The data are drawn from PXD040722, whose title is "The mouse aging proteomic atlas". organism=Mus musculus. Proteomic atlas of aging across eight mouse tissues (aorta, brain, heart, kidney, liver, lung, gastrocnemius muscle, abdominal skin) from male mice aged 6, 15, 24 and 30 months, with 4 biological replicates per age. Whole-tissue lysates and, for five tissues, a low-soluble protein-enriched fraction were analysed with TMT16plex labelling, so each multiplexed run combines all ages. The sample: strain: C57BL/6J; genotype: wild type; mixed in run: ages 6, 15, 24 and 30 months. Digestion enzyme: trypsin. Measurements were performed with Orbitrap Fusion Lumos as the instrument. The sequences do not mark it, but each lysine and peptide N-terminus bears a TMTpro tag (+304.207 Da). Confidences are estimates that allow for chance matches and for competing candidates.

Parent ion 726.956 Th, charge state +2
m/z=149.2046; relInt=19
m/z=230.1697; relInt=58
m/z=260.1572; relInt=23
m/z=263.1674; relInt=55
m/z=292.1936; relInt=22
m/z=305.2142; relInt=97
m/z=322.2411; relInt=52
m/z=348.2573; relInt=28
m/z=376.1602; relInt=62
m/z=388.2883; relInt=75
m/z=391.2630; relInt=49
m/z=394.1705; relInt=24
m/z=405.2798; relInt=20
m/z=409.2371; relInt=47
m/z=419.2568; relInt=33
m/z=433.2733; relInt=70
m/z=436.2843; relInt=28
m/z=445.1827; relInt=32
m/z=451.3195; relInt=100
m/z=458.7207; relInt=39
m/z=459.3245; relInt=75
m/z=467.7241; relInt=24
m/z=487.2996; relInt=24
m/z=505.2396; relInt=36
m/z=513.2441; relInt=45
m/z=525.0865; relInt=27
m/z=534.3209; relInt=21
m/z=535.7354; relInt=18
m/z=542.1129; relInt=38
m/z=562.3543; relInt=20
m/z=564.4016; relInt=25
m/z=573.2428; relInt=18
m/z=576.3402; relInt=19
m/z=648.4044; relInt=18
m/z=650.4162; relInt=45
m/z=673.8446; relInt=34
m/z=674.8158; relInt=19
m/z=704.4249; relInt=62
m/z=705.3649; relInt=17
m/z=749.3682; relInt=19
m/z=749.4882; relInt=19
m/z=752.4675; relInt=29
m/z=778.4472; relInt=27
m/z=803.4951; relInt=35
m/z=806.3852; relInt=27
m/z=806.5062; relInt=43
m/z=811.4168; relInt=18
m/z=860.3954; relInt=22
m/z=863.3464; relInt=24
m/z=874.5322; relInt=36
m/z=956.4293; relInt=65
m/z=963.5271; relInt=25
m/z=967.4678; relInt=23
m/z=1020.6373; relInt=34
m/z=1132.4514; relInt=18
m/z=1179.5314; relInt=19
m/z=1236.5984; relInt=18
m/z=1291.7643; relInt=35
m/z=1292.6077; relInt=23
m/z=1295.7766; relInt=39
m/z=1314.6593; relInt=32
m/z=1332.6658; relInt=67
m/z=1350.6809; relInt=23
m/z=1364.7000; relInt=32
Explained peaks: [(451.3195, "y1+"), (650.4162, "y3+"), (749.4882, "y4+"), (806.5062, "y5+"), (1020.6373, "y7+"), (433.2733, "b1+"), (534.3209, "b2+"), (704.4249, "b4+"), (803.4951, "b5+"), (874.5322, "b6+"), (562.3543, "y2-NH3+"), (405.2798, "a1+"), (305.2142, "whole tag")]
Call: QTLGVAQK
Probability correct: 99%
Modifications: only the fixed ones
Calculated mass: 1451.8957 Da
Backbone bonds with an ion: 7 of 7
Taxon: Mus musculus
Precursor neutral mass: 1451.897 Da
Residues the ladder does not order: none